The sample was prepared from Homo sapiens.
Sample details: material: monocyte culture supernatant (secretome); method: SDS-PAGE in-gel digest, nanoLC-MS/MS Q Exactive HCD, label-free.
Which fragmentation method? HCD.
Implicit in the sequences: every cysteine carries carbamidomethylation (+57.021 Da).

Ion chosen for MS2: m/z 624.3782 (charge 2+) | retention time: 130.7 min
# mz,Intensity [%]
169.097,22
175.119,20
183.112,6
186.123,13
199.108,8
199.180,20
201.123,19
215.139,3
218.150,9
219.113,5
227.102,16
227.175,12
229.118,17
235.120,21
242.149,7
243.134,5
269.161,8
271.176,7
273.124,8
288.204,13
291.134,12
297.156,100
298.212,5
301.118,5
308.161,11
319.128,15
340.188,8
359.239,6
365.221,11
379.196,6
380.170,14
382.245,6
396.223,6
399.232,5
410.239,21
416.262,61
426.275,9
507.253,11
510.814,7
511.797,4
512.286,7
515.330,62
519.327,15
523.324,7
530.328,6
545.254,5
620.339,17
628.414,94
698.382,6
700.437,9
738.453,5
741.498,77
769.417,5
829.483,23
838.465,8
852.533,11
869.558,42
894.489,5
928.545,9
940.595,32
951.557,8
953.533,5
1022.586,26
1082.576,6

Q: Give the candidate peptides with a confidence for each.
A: (-17.03)-QVPAQLLVGALR (almost certain, 99%)

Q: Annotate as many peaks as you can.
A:
175.119 → y1
288.204 → y2
359.239 → y3
416.262 → y4
515.330 → y5
628.414 → y6
741.498 → y7
869.558 → y8
940.595 → y9
519.327 → y10^2
308.161 → b3
379.196 → b4
507.253 → b5
620.339 → b6
271.176 → y2-NH3
399.232 → y4-NH3
852.533 → y8-NH3
510.814 → y10-NH3^2
291.134 → b3-NH3
183.112 → a2
169.097 → int. PA
199.180 → int. LL-CO
227.175 → int. LL
242.149 → int. QL
297.156 → int. PAQ
396.223 → int. VPAQ
410.239 → int. PAQL
523.324 → int. PAQLL

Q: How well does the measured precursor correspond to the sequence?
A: Computed m/z 624.3772, giving +1.7 ppm error.

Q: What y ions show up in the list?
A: y1, y2, y3, y4, y5, y6, y7, y8, y9 and y10.

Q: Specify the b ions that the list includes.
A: b3, b4, b5 and b6.

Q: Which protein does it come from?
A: Monocyte differentiation antigen CD14 (CD14, P08571), residues 100 to 111.